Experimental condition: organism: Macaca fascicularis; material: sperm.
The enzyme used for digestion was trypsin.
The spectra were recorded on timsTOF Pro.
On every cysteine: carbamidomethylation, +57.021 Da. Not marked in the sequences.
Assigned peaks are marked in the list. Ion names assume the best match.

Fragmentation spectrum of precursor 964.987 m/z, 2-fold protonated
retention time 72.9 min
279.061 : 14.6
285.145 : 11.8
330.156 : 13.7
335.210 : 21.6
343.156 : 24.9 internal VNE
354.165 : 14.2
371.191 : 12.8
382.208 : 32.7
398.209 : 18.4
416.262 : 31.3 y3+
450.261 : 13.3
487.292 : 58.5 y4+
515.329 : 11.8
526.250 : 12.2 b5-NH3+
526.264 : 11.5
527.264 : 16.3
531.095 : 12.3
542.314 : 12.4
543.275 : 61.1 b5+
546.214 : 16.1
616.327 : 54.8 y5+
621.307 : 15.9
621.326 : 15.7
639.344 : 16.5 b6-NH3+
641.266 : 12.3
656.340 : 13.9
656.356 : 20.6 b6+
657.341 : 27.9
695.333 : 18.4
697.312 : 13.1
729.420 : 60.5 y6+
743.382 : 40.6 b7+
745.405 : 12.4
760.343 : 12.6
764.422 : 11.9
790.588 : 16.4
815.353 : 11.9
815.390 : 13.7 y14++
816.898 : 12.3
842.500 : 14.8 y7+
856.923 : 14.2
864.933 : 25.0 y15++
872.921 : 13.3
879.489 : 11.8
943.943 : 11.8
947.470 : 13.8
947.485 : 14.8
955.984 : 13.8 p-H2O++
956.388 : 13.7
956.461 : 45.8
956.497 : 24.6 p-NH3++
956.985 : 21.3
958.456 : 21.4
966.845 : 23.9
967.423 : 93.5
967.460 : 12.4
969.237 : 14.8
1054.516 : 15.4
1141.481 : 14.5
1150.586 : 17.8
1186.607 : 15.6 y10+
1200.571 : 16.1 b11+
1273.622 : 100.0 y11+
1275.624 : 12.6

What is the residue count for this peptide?
Residues: 17.

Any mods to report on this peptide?
No, none.

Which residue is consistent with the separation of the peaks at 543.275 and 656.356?
The residue mass of leucine or isoleucine (L/I) is 113.084, which matches the gap of 113.081.

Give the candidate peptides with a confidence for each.
SLVNEISDNDILEALQR [near certain]